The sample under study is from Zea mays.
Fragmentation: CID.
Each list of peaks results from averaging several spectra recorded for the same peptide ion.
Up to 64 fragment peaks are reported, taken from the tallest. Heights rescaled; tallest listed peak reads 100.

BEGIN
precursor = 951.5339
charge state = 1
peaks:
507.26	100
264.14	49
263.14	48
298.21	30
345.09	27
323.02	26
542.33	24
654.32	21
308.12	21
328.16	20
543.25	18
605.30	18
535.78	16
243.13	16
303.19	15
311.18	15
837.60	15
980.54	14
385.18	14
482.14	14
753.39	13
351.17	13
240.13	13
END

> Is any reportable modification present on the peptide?
Nope.

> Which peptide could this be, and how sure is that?
- VVVFPFPF: 99%

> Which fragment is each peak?
507.26 = y4 | 263.14 = y2 | 298.21 = b3 | 542.33 = b5 | 654.32 = y5 | 753.39 = y6

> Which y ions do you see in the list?
y2, y4, y5 and y6.